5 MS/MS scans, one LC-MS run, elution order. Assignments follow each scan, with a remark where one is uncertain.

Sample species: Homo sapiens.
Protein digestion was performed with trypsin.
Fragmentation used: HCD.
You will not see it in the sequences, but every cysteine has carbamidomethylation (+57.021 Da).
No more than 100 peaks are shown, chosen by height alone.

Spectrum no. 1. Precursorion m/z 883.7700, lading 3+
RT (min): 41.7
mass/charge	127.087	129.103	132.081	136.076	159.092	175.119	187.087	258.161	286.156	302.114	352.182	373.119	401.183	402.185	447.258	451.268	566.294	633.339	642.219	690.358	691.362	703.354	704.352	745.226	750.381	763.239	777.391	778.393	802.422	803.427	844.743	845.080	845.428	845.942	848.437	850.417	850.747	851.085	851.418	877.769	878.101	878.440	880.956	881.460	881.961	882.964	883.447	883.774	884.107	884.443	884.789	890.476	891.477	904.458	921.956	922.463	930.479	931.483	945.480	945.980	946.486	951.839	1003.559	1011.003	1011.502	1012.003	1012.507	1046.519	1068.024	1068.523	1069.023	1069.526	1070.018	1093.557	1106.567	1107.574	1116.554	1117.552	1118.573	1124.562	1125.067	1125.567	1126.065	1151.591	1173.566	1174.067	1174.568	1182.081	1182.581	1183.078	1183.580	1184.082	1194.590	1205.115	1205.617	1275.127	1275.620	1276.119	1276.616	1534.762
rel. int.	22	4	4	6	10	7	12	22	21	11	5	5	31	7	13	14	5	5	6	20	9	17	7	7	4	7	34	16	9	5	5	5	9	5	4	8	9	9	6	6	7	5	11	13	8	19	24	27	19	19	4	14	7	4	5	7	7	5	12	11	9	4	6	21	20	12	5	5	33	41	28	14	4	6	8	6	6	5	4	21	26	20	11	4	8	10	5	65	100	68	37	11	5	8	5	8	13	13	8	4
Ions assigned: 136.076 = Y immonium, 159.092 = W immonium, 175.119 = y1, 258.161 = a2, 286.156 = b2, 302.114 = int WD, 352.182 = y5++, 401.183 = b3, 402.185 = b3 isotope, 451.268 = y3, 566.294 = y4, 703.354 = y5, 704.352 = y5 isotope, 802.422 = y6, 803.427 = y6 isotope, 850.417 = y20+++, 850.747 = y20+++ isotope, 851.085 = y20+++ 2nd isotope, 851.418 = y20+++ 3rd isotope, 877.769 = precursor-NH3+++, 878.101 = precursor-NH3+++ isotope, 878.440 = precursor-NH3+++ 2nd isotope, 880.956 = y14++, 881.460 = y14++ isotope, 881.961 = y14++ 2nd isotope, 930.479 = y7, 931.483 = y7 isotope, 945.480 = y15++, 945.980 = y15++ isotope, 946.486 = y15++ 2nd isotope, 1011.003 = y16++, 1011.502 = y16++ isotope, 1012.003 = y16++ 2nd isotope, 1012.507 = y16++ 3rd isotope, 1068.024 = y17++, 1068.523 = y17++ isotope, 1069.023 = y17++ 2nd isotope, 1069.526 = y17++ 3rd isotope, 1093.557 = y8, 1124.562 = y18++, 1125.067 = y18++ isotope, 1125.567 = y18++ 2nd isotope, 1126.065 = y18++ 3rd isotope, 1173.566 = y19-NH3++, 1174.067 = y19-NH3++ isotope, 1174.568 = y19-NH3++ 2nd isotope, 1182.081 = y19++, 1182.581 = y19++ isotope, 1183.078 = y19++ 2nd isotope, 1183.580 = y19++ 3rd isotope, 1194.590 = y9, 1275.127 = y20++, 1275.620 = y20++ isotope, 1276.119 = y20++ 2nd isotope, 1276.616 = y20++ 3rd isotope
Match: VWDLNMEARPIETYQVHDYLR selected as M+1
Assignment confidence: very likely, 90%
Mods: none
Intensity explained: 68%
Protein's organism: Homo sapiens

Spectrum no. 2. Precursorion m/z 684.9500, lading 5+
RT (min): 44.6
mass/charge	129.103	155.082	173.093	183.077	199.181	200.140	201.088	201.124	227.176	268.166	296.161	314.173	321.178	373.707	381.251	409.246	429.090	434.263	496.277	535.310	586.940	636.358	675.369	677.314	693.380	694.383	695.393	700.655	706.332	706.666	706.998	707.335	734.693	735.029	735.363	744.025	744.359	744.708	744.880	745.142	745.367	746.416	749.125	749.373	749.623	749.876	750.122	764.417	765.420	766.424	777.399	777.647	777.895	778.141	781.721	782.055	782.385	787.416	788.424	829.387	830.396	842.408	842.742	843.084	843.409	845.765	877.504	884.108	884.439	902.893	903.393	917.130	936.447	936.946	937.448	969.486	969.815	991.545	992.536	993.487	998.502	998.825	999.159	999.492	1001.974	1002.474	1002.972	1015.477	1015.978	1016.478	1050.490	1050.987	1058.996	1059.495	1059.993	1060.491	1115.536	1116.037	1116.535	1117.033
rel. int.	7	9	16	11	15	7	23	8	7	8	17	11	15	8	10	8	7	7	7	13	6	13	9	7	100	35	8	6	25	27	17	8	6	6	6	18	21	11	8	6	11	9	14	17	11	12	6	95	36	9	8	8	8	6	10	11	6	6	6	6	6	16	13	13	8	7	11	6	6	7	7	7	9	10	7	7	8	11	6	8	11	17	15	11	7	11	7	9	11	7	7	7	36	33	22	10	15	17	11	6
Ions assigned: 129.103 = y1-H2O, 173.093 = a2, 183.077 = b2-H2O, 199.181 = int LL-CO, 201.088 = b2, 201.124 = int LS, 227.176 = int LL, 296.161 = b3-H2O, 314.173 = b3, 321.178 = y3, 373.707 = y8-H2O++, 409.246 = b4-H2O, 434.263 = y4, 496.277 = y10++, 535.310 = y5, 636.358 = y6, 675.369 = y7-H2O, 693.380 = y7, 694.383 = y7 isotope, 746.416 = y8-H2O, 764.417 = y8, 765.420 = y8 isotope, 766.424 = y8 2nd isotope, 877.504 = y9, 969.486 = y27+++, 969.815 = y27+++ isotope, 991.545 = y10, 998.502 = y28+++
Match: EALLSSAVDHGSDEVKFRQDLMNIAGTTLSSK selected as M+1
Assignment confidence: very likely, 90%
Mods: none
Intensity explained: 41%
Protein's organism: Homo sapiens

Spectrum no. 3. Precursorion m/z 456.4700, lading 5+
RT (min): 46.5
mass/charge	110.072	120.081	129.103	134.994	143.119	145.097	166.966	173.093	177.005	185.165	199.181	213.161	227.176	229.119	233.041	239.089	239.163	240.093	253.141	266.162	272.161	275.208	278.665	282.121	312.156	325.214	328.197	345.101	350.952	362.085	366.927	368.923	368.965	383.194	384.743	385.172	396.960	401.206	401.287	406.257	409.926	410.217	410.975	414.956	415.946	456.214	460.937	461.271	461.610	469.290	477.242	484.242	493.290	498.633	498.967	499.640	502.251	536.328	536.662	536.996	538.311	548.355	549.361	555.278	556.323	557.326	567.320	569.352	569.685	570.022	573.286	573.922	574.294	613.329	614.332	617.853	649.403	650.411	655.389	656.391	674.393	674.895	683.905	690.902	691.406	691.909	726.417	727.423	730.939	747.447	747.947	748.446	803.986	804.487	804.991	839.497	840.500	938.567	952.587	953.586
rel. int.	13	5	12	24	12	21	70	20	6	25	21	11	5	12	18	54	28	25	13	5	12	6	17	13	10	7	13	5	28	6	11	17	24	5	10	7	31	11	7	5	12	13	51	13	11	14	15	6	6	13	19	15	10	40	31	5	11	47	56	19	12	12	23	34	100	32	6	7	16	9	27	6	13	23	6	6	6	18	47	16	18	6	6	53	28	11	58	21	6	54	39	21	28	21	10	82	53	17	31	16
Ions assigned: 110.072 = H immonium, 129.103 = y1-H2O, 145.097 = a2, 173.093 = b2, 272.161 = b3, 275.208 = y2, 278.665 = y5++, 282.121 = int SGH, 328.197 = y6++, 383.194 = b4-H2O, 384.743 = y7++, 401.206 = b4, 410.217 = int SGHK, 460.937 = y12+++, 461.271 = y12+++ isotope, 461.610 = y12+++ 2nd isotope, 469.290 = y4, 484.242 = b5-H2O, 498.633 = y13+++, 498.967 = y13+++ isotope, 502.251 = b5, 536.328 = y14+++, 536.662 = y14+++ isotope, 536.996 = y14+++ 2nd isotope, 538.311 = y5-H2O, 555.278 = b6-H2O, 556.323 = y5, 557.326 = y5 isotope, 569.352 = y15+++, 573.286 = b6, 574.294 = b6 isotope, 655.389 = y6, 656.391 = y6 isotope, 690.902 = y12++, 691.406 = y12++ isotope, 691.909 = y12++ 2nd isotope, 747.447 = y13++, 747.947 = y13++ isotope, 748.446 = y13++ 2nd isotope, 803.986 = y14++, 804.487 = y14++ isotope, 804.991 = y14++ 2nd isotope
Match: TAVETAVLLLRIDDIVSGHKK
Assignment confidence: near certain, 99%
Mods: none
Error: +3.5 ppm
Intensity explained: 48%
Protein's organism: Homo sapiens

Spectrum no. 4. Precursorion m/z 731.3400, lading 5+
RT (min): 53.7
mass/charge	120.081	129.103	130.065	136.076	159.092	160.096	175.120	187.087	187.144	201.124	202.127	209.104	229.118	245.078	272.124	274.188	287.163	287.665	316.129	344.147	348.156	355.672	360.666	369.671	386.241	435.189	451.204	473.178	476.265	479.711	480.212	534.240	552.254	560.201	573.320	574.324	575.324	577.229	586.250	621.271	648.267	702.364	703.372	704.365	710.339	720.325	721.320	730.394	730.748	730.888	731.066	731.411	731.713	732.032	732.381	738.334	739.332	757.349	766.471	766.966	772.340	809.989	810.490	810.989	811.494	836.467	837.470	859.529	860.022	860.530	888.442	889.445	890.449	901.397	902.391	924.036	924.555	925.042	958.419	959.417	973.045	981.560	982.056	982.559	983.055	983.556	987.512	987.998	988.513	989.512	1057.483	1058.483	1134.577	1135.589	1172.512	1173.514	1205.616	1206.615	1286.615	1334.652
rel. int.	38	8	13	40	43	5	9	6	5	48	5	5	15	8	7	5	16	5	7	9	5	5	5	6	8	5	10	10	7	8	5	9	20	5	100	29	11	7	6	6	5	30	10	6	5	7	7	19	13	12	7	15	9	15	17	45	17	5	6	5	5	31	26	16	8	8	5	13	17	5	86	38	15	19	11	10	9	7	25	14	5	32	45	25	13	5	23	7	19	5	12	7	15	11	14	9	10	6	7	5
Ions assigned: 120.081 = F immonium, 136.076 = Y immonium, 159.092 = W immonium, 160.096 = W immonium isotope, 175.120 = y1, 201.124 = int DI-CO, 202.127 = int DI-CO isotope, 209.104 = b2, 229.118 = int DI, 245.078 = int ED, 272.124 = int GVD, 274.188 = y2, 287.163 = y5++, 287.665 = y5++ isotope, 316.129 = int WE, 348.156 = int FEA, 360.666 = b7-H2O++, 369.671 = b7++, 435.189 = int YGVD, 451.204 = b5, 476.265 = y4, 479.711 = b9++, 480.212 = b9++ isotope, 534.240 = b6-H2O, 552.254 = b6, 573.320 = y5, 574.324 = y5 isotope, 575.324 = y5 2nd isotope, 702.364 = y6, 703.372 = y6 isotope, 710.339 = a7, 720.325 = b7-H2O, 738.334 = b7, 739.332 = b7 isotope, 757.349 = b14++, 888.442 = y7, 889.445 = y7 isotope, 890.449 = y7 2nd isotope, 901.397 = b8, 958.419 = b9, 959.417 = b9 isotope, 987.512 = y8, 988.513 = y8 isotope, 989.512 = y8 2nd isotope, 1057.483 = b10, 1058.483 = b10 isotope, 1134.577 = y9, 1135.589 = y9 isotope, 1172.512 = b11, 1173.514 = b11 isotope, 1205.616 = y10, 1206.615 = y10 isotope, 1334.652 = y11
Match: HAQGGTWYGVDINNEDIADNFEAFVWEPAMVR selected as M+1
Assignment confidence: likely, 80%
Alternative assignments: HAQGGTWYGVDINNEDIADN[Deamidated]FEAFVWEPAMVR [long shot, 5%]
Protein's organism: Homo sapiens

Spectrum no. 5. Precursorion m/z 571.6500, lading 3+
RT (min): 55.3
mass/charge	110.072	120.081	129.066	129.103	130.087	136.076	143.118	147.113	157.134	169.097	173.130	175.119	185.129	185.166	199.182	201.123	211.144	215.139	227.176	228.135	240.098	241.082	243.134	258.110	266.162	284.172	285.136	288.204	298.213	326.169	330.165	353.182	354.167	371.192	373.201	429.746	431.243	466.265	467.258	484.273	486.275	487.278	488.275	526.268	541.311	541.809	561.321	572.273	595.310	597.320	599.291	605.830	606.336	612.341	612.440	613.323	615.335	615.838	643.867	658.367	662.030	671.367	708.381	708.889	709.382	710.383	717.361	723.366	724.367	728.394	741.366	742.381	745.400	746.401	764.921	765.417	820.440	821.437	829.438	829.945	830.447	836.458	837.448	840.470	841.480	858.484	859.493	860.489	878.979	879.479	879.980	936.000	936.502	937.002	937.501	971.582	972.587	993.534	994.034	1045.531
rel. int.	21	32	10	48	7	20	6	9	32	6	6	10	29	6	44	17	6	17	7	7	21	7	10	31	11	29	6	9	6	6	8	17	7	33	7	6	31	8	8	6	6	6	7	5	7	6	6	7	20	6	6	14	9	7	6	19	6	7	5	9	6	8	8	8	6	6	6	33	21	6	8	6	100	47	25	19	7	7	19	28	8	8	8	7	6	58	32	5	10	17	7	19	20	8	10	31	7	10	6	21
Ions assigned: 110.072 = H immonium, 120.081 = F immonium, 129.103 = y1-H2O, 130.087 = y1-NH3, 147.113 = y1, 173.130 = int LS-CO, 199.182 = int II-CO, 201.123 = int LS, 215.139 = int EI-CO, 227.176 = int II, 228.135 = int NI, 240.098 = b2-H2O, 241.082 = b2-NH3, 243.134 = int EI, 258.110 = b2, 266.162 = y2-H2O, 284.172 = y2, 285.136 = int FH, 353.182 = b3-H2O, 354.167 = b3-NH3, 371.192 = b3, 373.201 = y6++, 429.746 = y7++, 431.243 = y3, 466.265 = b4-H2O, 467.258 = b4-NH3, 484.273 = b4, 541.311 = y9-H2O++, 541.809 = y9-H2O++ isotope, 595.310 = b5-H2O, 605.830 = y10-H2O++, 606.336 = y10-H2O++ isotope, 613.323 = b5, 658.367 = y5, 671.367 = y11++, 723.366 = b6-H2O, 724.367 = b6-H2O isotope, 741.366 = b6, 745.400 = y6, 746.401 = y6 isotope, 836.458 = b7-H2O, 837.448 = b7-NH3, 840.470 = y7-H2O, 841.480 = y7-H2O isotope, 858.484 = y7, 859.493 = y7 isotope, 860.489 = y7 2nd isotope, 971.582 = y8, 972.587 = y8 isotope
Match: QEIIEQLLSNIFHK selected as M+1
Assignment confidence: very likely, 90%
Mods: none
Intensity explained: 63%
Protein's organism: Homo sapiens